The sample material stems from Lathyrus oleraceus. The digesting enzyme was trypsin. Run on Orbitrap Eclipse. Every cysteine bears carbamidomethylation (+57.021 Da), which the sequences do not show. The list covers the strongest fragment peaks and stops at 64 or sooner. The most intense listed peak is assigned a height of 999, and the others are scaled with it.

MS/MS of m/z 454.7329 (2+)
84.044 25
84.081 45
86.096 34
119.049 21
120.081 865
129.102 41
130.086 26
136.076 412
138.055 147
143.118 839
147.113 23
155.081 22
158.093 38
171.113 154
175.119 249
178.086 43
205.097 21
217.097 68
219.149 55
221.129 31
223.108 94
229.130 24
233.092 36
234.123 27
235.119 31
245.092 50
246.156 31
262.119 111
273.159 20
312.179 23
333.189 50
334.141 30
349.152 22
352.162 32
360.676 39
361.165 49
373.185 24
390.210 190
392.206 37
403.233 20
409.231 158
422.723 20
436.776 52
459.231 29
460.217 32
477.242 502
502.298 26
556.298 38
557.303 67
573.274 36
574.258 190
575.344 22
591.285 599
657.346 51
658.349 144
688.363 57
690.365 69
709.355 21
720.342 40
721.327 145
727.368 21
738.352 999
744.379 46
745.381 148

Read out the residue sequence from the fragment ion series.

The precursor is at m/z 454.7329, its charge is 2+, and its neutral mass is 907.451 Da.

In the y series, reading runs from the C-terminus and begins at water plus a proton (19.018):
y1 175.119: +156.101 = R
y2 246.156: +71.037 = A
y3 333.189: +87.033 = S
y4 390.210: +57.021 = G
y5 477.242: +87.032 = S
y6 591.285: +114.043 = N
y7 738.352: +147.067 = F
Mass difference, last y ion to MH+: 170.11 = possibly A + V, or G + L/I

These singly charged ions give only part of the sequence: (170.11 Da)FNSGSAR.

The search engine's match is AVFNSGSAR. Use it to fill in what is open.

- AV: calculated 170.106, observed 170.11
The whole peptide comes to 907.451 Da, against 907.451 measured.

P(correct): 99%
Matched peaks: y1 175.12 | y2 246.16 | y3 333.19 | y4 390.21 | y5 477.24 | y6 591.29 | y7 738.35 | b2 171.11 | y1-NH3 158.09 | y2-NH3 229.13 | y4-NH3 373.19 | y5-H2O 459.23 | y5-NH3 460.22 | y6-H2O 573.27 | y6-NH3 574.26 | y7-H2O 720.34 | y7-NH3 721.33 | y7-H2O 2+ 360.68 | y7-NH3 2+ 361.17 | a2 143.12 | internal-FN-CO 234.12 | internal-FN 262.12 | internal-FNS 349.15 | imm. F 120.08
Another precursor seems to contribute: YSTFPHR/2 at m/z 454.22, with y2 312.18 | y3 409.23 | y4 556.30 | y5 657.35 | y6 744.38